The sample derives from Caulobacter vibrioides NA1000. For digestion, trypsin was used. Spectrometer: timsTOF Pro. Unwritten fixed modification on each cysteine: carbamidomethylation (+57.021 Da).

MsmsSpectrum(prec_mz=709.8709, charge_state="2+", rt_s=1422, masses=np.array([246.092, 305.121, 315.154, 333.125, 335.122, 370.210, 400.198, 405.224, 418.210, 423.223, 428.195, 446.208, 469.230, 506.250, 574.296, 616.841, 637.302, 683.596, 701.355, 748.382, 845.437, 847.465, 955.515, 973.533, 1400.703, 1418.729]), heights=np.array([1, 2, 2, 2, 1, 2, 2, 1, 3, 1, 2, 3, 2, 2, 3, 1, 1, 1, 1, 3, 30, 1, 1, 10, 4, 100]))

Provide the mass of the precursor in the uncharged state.
It comes to 1417.727 Da, via (m/z − 1.00728) × 2.

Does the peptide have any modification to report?
No modification to report.

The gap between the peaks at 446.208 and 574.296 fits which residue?
A gap of 128.088 fits lysine (K), residue mass 128.095.

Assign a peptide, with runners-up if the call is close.
MGGSLKPIEETTR (almost certain, 99%)

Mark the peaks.
p: 1418.729
y7: 845.437
y8: 973.533
b5: 446.208
b6: 574.296
y6: 748.382
a5: 418.210
b4: 333.125
b5-H2O: 428.195
int. PIEE: 469.230
y4: 506.250
y8-H2O: 955.515
y7++: 423.223
b3: 246.092
p-NH3++: 701.355